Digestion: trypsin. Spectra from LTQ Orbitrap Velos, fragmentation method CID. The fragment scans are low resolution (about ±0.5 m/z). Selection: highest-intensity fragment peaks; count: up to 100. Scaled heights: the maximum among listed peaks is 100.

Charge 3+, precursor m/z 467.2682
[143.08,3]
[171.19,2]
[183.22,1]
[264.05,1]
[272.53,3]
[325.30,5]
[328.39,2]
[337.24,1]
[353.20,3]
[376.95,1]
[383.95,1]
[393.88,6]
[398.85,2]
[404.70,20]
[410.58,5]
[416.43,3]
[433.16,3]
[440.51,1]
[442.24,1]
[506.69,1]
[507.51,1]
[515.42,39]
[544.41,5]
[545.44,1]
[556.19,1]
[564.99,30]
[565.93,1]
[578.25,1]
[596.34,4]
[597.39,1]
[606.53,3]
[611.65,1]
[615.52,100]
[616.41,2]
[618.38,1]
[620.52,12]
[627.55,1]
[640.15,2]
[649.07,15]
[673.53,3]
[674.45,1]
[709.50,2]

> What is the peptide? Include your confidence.
GLTVNELEQLRK
Certainty: very strong

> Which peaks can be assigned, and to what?
171.19 b2; 393.88 y6++; 404.70 y10-H2O+++; 416.43 y3; 515.42 y8++; 544.41 y4; 545.44 y4 isotope; 564.99 y9++; 596.34 b6-H2O; 597.39 b6-H2O isotope; 606.53 y10-H2O++; 615.52 y10++; 673.53 y5; 674.45 y5 isotope